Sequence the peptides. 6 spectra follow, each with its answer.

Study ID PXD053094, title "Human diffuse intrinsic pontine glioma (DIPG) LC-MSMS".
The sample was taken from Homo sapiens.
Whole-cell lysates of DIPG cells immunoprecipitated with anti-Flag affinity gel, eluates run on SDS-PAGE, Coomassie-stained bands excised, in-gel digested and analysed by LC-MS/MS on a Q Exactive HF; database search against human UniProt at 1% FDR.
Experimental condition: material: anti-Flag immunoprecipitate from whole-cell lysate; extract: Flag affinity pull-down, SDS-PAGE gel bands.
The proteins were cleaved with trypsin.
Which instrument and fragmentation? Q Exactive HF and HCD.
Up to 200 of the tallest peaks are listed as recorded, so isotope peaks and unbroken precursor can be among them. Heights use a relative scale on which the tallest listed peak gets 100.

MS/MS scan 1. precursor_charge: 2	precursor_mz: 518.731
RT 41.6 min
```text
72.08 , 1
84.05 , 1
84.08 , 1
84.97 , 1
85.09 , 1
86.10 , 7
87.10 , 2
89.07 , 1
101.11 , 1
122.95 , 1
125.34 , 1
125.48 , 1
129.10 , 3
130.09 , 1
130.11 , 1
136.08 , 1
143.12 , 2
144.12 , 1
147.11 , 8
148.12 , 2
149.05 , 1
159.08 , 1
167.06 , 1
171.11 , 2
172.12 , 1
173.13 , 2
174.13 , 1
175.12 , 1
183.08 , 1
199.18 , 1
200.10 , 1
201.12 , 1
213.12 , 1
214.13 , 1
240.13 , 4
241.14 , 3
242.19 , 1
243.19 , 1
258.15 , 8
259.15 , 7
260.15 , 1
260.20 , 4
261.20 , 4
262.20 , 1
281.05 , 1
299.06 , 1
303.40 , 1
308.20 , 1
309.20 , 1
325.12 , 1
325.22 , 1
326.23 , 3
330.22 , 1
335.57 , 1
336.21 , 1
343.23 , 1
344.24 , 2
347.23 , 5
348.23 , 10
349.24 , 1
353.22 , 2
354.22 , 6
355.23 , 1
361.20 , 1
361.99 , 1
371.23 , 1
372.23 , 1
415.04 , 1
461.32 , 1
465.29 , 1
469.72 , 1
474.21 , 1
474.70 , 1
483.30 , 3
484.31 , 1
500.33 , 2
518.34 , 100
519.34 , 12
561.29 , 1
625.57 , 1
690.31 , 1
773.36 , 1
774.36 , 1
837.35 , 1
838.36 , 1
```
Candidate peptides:
1) AQM[+15.9949]EAEWR (prob. 0.90)
Ions assigned:
y1+ +R: 175.12
y2+ +W: 361.20
y4+ +AE: 561.29
y5+ +E: 690.31
y6+ +M[+15.9949]: 837.35
b2+ +AQ: 200.10
y6-CH4SO+: 773.36
y7-H2O++: 474.21
y7-NH3++: 474.70
b2-NH3+: 183.08
E-H2O immonium: 84.05
y6-CH4SO+ 13C: 774.36
y6+ 13C: 838.36

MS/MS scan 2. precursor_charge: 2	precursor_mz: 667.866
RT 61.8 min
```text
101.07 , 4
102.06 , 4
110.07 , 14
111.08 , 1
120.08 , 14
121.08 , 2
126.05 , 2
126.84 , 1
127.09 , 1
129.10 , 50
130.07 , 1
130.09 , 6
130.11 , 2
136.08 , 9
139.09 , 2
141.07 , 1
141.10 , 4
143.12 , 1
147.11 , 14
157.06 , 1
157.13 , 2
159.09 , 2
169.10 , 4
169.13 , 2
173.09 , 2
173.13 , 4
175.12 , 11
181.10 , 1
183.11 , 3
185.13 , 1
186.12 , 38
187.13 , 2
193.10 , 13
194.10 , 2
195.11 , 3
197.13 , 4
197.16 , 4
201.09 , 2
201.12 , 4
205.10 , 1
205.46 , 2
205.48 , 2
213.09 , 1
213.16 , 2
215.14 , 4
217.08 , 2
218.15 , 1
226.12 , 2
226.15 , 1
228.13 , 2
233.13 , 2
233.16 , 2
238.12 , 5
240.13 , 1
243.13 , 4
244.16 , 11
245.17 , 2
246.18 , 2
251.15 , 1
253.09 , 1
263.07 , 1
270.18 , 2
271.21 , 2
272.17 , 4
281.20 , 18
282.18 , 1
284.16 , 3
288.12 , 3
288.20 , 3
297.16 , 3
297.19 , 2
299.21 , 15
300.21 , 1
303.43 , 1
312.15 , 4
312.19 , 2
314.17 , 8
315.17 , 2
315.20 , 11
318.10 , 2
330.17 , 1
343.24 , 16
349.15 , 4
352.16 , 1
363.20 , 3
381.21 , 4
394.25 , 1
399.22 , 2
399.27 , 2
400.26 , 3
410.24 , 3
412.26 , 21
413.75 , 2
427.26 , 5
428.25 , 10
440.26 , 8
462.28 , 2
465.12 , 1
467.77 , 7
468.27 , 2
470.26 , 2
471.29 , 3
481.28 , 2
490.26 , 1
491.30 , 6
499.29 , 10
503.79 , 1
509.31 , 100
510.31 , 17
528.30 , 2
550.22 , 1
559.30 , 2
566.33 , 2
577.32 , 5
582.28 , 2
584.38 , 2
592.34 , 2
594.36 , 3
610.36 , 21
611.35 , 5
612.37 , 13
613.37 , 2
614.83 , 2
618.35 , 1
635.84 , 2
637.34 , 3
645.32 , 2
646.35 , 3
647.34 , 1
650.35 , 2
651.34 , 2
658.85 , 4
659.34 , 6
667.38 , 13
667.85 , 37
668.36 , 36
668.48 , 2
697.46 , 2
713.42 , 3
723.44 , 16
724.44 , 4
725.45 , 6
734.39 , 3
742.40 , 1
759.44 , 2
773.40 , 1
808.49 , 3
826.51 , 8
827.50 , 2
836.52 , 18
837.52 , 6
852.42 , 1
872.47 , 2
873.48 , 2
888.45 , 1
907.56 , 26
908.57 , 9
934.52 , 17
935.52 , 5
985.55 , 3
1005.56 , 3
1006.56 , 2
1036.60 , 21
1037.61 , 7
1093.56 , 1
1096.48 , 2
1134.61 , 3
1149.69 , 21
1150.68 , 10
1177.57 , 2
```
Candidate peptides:
1) ISEAPFLHPAPR (prob. 0.90)
Ions assigned:
y1+ +R: 175.12
y2+ +P: 272.17
y4+ +PA: 440.26
y5+ +H: 577.32
y8+ +PFL: 934.52
y8++: 467.77
y9+ +A: 1005.56
y10+ +E: 1134.61
b2+ +IS: 201.12
b3+ +E: 330.17
b6+ +APF: 645.32
b2-H2O+: 183.11
b3-H2O+: 312.15
a2+: 173.13
E immonium: 102.06
H immonium: 110.07
F immonium: 120.08
H immonium 13C: 111.08
F immonium 13C: 121.08
y8++ 13C: 468.27
y8+ 13C: 935.52
y9+ 13C: 1006.56

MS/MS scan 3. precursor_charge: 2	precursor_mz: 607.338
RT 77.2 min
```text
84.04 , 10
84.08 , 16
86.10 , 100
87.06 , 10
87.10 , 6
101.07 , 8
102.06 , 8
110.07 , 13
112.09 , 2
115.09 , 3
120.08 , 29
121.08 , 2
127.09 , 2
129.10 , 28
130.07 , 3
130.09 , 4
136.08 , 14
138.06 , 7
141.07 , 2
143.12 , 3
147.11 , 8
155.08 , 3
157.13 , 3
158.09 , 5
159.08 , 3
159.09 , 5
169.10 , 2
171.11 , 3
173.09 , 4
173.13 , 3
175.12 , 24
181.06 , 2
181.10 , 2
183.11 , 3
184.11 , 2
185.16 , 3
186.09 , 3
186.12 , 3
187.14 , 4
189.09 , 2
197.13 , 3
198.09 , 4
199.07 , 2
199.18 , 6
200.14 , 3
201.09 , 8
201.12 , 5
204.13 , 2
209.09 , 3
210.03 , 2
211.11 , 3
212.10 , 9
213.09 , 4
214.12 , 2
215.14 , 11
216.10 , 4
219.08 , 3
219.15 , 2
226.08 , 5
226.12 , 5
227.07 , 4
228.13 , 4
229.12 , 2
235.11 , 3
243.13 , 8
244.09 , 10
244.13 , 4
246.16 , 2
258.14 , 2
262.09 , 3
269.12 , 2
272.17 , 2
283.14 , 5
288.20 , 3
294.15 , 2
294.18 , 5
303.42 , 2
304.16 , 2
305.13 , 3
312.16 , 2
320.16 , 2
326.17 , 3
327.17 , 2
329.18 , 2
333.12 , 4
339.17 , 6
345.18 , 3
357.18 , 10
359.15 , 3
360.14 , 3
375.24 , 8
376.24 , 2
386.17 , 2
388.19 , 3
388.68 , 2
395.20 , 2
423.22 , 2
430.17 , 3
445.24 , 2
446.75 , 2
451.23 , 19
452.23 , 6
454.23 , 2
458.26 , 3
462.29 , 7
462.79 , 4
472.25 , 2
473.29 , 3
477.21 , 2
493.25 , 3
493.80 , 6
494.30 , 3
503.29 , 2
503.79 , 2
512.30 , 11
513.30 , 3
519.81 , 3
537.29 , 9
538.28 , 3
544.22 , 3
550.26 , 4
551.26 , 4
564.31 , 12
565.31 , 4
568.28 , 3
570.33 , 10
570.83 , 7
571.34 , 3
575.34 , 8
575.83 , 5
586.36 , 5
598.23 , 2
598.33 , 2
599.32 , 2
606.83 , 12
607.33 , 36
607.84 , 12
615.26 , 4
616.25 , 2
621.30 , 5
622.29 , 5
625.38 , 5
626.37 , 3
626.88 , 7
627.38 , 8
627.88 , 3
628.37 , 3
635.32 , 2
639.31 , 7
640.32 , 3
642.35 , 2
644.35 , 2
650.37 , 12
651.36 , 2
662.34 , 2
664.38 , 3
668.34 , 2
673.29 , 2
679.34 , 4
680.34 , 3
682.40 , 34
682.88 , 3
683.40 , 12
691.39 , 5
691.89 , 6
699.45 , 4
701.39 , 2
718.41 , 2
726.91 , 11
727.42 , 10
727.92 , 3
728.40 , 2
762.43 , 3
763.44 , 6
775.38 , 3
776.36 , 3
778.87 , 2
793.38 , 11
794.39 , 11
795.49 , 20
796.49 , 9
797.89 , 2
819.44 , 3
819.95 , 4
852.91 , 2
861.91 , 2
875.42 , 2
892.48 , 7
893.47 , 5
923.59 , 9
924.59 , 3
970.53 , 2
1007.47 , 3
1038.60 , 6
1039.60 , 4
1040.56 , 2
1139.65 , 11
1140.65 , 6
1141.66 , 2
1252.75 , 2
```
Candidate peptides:
1) [-17.0265]-QPIELLSM[+15.9949]KR (prob. 0.95)
Ions assigned:
y1+ +R: 175.12
y4+ +SM[+15.9949]K: 537.29
y5+ +L: 650.37
y6+ +L: 763.44
y7+ +E: 892.48
y7++: 446.75
y8++ +I: 503.29
b2+ +[-17.0265]-QP: 209.09
b4+ +IE: 451.23
b5+ +L: 564.31
y1-NH3+: 158.09
y5-CH4SO+: 586.36
y6-CH4SO+: 699.45
b3-H2O+: 304.16
a1+: 84.04
a2+: 181.10
a3+: 294.18
parent-CH4SO++: 575.34
parent-H2O++: 598.33
parent++: 607.33
K-NH3 immonium: 84.08
L/I immonium: 86.10
Q immonium: 101.07
E immonium: 102.06
R-NH3 immonium: 112.09
L/I immonium 13C: 87.10
b4+ 13C: 452.23
y8++ 13C: 503.79

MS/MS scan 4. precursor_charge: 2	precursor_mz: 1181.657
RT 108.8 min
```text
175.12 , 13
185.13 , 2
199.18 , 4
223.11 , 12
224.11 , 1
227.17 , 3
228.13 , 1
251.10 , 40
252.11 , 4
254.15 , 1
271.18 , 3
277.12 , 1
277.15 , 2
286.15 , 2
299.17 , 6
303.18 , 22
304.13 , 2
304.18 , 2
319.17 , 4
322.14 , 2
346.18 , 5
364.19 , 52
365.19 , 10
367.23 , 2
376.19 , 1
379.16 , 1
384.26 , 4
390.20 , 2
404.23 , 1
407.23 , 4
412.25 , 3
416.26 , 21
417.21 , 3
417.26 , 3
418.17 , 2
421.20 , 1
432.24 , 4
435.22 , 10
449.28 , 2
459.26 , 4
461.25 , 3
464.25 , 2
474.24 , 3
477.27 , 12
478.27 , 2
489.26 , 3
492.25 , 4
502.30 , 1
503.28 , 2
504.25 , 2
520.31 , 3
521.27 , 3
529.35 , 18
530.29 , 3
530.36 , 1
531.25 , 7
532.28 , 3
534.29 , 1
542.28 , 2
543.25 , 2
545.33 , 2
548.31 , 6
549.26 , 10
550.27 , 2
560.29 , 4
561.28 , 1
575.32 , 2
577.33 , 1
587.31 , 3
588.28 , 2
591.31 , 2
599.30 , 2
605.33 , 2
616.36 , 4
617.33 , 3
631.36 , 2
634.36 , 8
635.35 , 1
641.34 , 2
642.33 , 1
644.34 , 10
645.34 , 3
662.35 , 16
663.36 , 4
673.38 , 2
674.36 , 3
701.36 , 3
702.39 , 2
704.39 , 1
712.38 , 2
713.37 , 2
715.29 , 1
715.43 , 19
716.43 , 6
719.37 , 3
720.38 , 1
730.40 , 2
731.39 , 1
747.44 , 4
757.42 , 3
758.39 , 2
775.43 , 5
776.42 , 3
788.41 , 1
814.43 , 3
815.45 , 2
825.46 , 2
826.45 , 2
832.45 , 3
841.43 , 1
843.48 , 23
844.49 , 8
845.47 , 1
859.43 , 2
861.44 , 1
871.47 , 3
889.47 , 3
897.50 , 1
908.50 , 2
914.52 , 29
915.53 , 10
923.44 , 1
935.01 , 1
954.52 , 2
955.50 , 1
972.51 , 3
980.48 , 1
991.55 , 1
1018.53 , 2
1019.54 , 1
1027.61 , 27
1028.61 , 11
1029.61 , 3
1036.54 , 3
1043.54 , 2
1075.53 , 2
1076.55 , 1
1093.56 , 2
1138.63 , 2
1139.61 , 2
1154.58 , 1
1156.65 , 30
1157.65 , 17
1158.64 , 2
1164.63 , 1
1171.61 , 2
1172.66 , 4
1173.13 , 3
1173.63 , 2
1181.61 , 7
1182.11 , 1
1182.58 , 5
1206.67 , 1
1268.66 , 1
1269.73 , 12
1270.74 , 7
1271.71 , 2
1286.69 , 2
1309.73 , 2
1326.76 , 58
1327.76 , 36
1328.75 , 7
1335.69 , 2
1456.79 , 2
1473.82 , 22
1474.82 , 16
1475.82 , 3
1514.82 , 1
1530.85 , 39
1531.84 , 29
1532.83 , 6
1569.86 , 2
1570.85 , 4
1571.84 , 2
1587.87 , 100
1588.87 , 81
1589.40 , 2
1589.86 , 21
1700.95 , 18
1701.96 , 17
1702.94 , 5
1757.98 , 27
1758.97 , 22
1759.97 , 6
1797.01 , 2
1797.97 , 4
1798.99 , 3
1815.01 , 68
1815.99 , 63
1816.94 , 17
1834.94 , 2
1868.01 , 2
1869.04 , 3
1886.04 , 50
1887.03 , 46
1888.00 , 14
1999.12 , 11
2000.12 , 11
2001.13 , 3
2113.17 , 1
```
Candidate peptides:
1) SYIIAGGLGGFGLELAQWLIQR (prob. 0.99)
Ions assigned:
y1+ +R: 175.12
y2+ +Q: 303.18
y3+ +I: 416.26
y4+ +L: 529.35
y5+ +W: 715.43
y6+ +Q: 843.48
y7+ +A: 914.52
y8+ +L: 1027.61
y9+ +E: 1156.65
y10+ +L: 1269.73
y11+ +G: 1326.76
y12+ +F: 1473.82
y13+ +G: 1530.85
y14+ +G: 1587.87
y15+ +L: 1700.95
y16+ +G: 1757.98
y17+ +G: 1815.01
y18+ +A: 1886.04
y19+ +I: 1999.12
b2+ +SY: 251.10
b3+ +I: 364.19
b4+ +I: 477.27
b5+ +A: 548.31
b6+ +G: 605.33
b7+ +G: 662.35
b8+ +L: 775.43
b9+ +G: 832.45
b10+ +G: 889.47
b11+ +F: 1036.54
b12+ +G: 1093.56
b13+ +L: 1206.67
b14+ +E: 1335.69
y2-NH3+: 286.15
y6-NH3+: 826.45
y7-NH3+: 897.50
y9-H2O+: 1138.63
y9-NH3+: 1139.61
y11-NH3+: 1309.73
y12-NH3+: 1456.79
y14-H2O+: 1569.86
y14-NH3+: 1570.85
y17-NH3+: 1797.97
y18-H2O+: 1868.01
y18-NH3++: 935.01
y19-NH3++: 991.55
b3-H2O+: 346.18
b4-H2O+: 459.26
b5-H2O+: 530.29
b6-H2O+: 587.31
b7-H2O+: 644.34
b8-H2O+: 757.42
b10-H2O+: 871.47
b11-H2O+: 1018.53
b18-NH3+: 1816.94
a2+: 223.11
a4+: 449.28
a5+: 520.31
a6+: 577.33
a7+: 634.36
a8+: 747.44
parent-H2O++: 1172.66
parent-NH3++: 1173.13
int. IA: 185.13
int. II-CO: 199.18
int. II: 227.17
int. GGL: 228.13
int. YI: 277.15
int. IAGG: 299.17
a2+ 13C: 224.11
b2+ 13C: 252.11
y2+ 13C: 304.18
b3+ 13C: 365.19
y3+ 13C: 417.26
b4+ 13C: 478.27
b7-H2O+ 13C: 645.34
b7+ 13C: 663.36
y5+ 13C: 716.43
y6+ 13C: 844.49
y7+ 13C: 915.53
b11-H2O+ 13C: 1019.54
y8+ 13C: 1028.61
y8+ 13C2: 1029.61
y9+ 13C: 1157.65
y9+ 13C2: 1158.64
parent-NH3++ 13C: 1173.63
y10+ 13C: 1270.74
y11+ 13C: 1327.76
y11+ 13C2: 1328.75
y12+ 13C: 1474.82
y12+ 13C2: 1475.82
y13+ 13C: 1531.84
y13+ 13C2: 1532.83
y14+ 13C: 1588.87
y14+ 13C2: 1589.86
y15+ 13C: 1701.96
y16+ 13C: 1758.97
y16+ 13C2: 1759.97
y17-NH3+ 13C: 1798.99
y19+ 13C: 2000.12
y19+ 13C2: 2001.13

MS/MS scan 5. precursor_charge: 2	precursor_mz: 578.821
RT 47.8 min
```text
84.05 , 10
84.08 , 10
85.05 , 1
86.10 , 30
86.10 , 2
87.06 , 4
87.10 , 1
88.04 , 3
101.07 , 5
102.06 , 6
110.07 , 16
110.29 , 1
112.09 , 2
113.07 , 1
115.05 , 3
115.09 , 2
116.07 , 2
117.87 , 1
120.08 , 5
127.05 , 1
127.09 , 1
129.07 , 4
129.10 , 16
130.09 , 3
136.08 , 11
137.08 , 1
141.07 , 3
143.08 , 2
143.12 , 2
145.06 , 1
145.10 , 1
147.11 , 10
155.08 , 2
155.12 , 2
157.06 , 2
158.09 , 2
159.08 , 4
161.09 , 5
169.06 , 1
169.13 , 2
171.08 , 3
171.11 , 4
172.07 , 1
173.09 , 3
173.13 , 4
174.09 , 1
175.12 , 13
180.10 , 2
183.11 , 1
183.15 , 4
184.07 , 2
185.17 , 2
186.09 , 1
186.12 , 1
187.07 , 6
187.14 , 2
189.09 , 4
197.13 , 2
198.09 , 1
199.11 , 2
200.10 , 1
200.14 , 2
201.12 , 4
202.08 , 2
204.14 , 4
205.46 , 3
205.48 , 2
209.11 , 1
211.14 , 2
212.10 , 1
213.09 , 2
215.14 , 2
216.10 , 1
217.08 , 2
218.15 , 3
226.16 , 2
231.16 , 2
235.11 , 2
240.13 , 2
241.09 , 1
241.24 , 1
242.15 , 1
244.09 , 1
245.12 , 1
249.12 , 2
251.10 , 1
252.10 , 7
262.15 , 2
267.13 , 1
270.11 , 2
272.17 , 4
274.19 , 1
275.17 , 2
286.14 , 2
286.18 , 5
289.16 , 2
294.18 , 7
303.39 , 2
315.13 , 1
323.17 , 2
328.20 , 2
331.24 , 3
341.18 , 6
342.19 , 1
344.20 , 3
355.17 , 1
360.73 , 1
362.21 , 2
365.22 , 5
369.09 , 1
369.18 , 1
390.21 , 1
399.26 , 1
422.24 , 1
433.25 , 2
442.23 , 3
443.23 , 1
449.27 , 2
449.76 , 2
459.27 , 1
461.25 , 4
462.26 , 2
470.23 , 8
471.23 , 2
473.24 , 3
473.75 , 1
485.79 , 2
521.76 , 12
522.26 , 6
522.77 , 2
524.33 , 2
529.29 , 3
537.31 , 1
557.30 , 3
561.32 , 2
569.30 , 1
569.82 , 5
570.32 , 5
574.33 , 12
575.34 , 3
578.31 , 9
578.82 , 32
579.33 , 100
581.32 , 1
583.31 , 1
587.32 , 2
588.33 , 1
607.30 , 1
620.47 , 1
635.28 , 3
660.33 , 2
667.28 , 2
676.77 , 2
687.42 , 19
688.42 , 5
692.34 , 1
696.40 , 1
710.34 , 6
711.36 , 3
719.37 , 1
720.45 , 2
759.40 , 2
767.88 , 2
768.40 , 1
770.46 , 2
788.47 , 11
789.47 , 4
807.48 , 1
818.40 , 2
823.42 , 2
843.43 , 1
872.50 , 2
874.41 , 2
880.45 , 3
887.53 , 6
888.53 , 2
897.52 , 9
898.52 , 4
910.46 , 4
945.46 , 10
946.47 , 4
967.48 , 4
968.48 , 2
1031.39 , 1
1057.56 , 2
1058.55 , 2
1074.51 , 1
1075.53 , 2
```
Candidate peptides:
1) GDPVTIASQLR (prob. 0.99)
Ions assigned:
y1+ +R: 175.12
y5+: 574.33
y6+ +I: 687.42
y7+ +T: 788.47
y8+ +V: 887.53
b3+ +GDP: 270.11
b4+ +V: 369.18
b5+ +T: 470.23
b6+ +I: 583.31
y1-NH3+: 158.09
y5-NH3+: 557.30
y7-H2O+: 770.46
b3-H2O+: 252.10
a2+: 145.06
a4+: 341.18
a5+: 442.23
parent++: 578.82
int. TIA: 286.18
Q-NH3 immonium: 84.05
L/I immonium: 86.10
D immonium: 88.04
Q immonium: 101.07
R-NH3 immonium: 112.09
Q-NH3 immonium 13C: 85.05
L/I immonium 13C: 87.10
a4+ 13C: 342.19
a5+ 13C: 443.23
b5+ 13C: 471.23
y5+ 13C: 575.34
y6+ 13C: 688.42
y7+ 13C: 789.47
y8+ 13C: 888.53

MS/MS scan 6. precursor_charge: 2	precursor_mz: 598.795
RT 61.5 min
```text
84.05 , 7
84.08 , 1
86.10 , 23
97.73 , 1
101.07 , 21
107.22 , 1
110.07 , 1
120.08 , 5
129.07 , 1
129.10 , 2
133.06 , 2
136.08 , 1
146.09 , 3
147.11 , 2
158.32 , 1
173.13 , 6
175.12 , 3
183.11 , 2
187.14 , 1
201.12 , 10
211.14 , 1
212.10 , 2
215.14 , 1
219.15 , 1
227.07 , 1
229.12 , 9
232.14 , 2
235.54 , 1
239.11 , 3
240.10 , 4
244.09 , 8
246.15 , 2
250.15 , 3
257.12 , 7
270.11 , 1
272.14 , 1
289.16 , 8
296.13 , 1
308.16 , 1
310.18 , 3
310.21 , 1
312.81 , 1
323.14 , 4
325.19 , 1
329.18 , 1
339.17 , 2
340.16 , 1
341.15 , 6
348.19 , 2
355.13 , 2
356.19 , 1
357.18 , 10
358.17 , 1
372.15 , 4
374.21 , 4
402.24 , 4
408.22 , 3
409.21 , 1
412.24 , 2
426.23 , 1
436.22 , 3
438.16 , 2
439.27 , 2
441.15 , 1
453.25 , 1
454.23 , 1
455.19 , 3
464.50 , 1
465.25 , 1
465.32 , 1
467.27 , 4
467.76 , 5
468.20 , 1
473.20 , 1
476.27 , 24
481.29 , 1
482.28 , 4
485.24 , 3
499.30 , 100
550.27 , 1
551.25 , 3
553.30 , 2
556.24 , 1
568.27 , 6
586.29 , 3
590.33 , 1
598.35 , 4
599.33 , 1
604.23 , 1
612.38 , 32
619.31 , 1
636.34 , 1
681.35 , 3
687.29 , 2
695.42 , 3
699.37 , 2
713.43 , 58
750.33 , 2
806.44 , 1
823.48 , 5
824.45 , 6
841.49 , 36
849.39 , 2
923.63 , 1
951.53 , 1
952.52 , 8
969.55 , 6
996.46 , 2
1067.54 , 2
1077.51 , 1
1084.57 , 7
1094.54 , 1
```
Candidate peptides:
1) SLFVGHMDYK (prob. 0.90)
Ions assigned:
y1+ +K: 147.11
y2+ +Y: 310.18
y4+ +MD: 556.24
y6+ +GH: 750.33
y7+ +V: 849.39
y8+ +F: 996.46
b2+ +SL: 201.12
b3+ +F: 348.19
y1-H2O+: 129.10
b2-H2O+: 183.11
a2+: 173.13
K-NH3 immonium: 84.08
L/I immonium: 86.10
H immonium: 110.07
F immonium: 120.08
Y immonium: 136.08